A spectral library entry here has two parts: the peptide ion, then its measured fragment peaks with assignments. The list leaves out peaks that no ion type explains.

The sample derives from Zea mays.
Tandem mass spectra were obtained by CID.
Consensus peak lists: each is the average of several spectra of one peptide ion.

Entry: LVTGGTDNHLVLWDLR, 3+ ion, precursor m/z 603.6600
288.200 13 y2
289.199 6 y2 isotope
589.298 7 y4
702.390 8 y5
748.382 18 y13++
748.872 8 y13++ isotope
790.387 6 y14-NH3++
798.898 100 y14++
801.447 13 y6
848.430 12 y15++
914.537 5 y7
Certainty: confident, 99%

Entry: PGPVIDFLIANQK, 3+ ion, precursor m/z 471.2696
258.149 9 y2-NH3
275.158 8 y2
314.144 10 internal-ANQ
323.201 19 a4
351.200 51 b4
372.173 15 y3-NH3
389.207 14 y3
425.235 10 internal-PVID
436.282 12 a5
446.261 19 b5-H2O
460.245 54 y4
464.290 12 b5
573.330 96 y5
579.302 100 b6
686.409 21 y6
698.388 31 a7
726.381 48 b7
833.472 9 y7
839.469 12 b8
Certainty: confident, 99%